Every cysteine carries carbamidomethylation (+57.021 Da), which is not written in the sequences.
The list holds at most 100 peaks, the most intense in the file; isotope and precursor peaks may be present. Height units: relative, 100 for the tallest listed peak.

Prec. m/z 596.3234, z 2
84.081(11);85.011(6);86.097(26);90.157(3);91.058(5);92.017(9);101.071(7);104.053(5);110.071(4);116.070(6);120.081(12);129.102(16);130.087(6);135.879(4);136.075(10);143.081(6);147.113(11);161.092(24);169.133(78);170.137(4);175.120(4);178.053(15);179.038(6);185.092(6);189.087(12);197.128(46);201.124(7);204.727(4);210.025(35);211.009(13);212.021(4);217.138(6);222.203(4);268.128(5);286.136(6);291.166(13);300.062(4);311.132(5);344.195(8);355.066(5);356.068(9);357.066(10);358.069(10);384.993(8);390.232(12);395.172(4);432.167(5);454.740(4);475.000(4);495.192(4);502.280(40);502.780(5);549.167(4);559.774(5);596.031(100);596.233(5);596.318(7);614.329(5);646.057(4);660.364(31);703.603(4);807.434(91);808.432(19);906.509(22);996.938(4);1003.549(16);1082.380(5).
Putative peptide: TSPVFGNVVGSK, 99%
Mods: none
Chemical formula: C53H86N14O17
Precursor mass error: +2.3 ppm
Explained intensity: 56%
Order not fixed by the main ion series: T1-S2, G6-V8, G10-S11
Interpreted peaks: 147.113 = y1, 291.166 = y3, 390.232 = y4, 660.364 = y7, 807.434 = y8, 906.509 = y9, 1003.549 = y10, 502.280 = y10(2+), 189.087 = b2, 286.136 = b3, 129.102 = y1-18, 130.087 = y1-17, 268.128 = b3-18, 161.092 = a2, 596.318 = precursor(2+), 169.133 = internal PV-28, 185.092 = internal SP, 197.128 = internal PV, 344.195 = internal PVF, 614.329 = internal PVFGNV, 84.081 = K-17 immonium, 120.081 = F immonium, 170.137 = internal PV-28 iso1, 502.780 = y10(2+) iso1, 808.432 = y8 iso1

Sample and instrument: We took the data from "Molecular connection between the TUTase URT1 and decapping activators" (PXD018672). The origin of the sample is Arabidopsis thaliana. Digested with trypsin.